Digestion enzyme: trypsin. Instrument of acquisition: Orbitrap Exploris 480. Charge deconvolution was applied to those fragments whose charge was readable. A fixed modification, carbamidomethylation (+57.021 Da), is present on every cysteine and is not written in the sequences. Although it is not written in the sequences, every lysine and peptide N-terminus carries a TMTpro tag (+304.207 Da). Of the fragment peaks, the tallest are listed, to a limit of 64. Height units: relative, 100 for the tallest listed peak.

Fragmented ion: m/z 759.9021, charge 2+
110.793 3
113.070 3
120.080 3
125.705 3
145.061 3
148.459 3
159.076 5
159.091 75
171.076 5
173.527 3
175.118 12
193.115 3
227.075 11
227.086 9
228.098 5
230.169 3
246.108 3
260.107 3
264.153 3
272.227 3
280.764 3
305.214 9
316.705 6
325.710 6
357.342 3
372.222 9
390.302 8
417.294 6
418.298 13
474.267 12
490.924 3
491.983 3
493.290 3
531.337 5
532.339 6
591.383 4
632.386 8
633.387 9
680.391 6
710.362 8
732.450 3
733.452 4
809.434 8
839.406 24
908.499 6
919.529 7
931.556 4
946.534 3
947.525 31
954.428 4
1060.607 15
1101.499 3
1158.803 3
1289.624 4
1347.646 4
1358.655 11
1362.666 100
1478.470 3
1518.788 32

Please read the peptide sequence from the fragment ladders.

Given a precursor m/z of 759.9021 and a charge of 2+, the neutral mass equals 1517.790 Da.

y series, read from the C-terminus, starting from water plus a proton (19.018):
y1 175.118: +156.100 = R
y(n) 710.362: +535.244 = residues left unassigned
y(n) 839.406: +129.044 = E
y(n) 954.428: +115.022 = D
y(n) 1101.499: +147.071 = F
Delta (MH+ - last y): 417.30 = L/I with the terminal +304.21

Series: b; read from: N-terminus; start: a proton (1.007):
b1 418.298: +417.291 = L/I with the terminal +304.21
b3 680.391: +262.093 = a gap (could be D + F, or M + M, in either order)
b4 809.434: +129.043 = E
b5 908.499: +99.065 = V

Between the cleavages of b 908.499 and y 175.118, by the precursor mass: 436.19 = residues left unassigned

Sequence with mass gaps: LFDEV<436.19>R. I and L are not distinguished.

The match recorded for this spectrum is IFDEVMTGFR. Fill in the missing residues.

MTGF accounts for the 436.19 gap (calc. 436.178).
Total: 1517.787 Da calculated, 1517.790 Da from the precursor.

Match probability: 99%
Peak labels:
- 120.080: immonium F
- 175.118: y1
- 305.214: tag ion
- 390.302: a1
- 418.298: b1
- 680.391: b3
- 710.362: y6
- 809.434: b4
- 839.406: y7
- 908.499: b5
- 954.428: y8
- 1101.499: y9
- 1518.788: precursor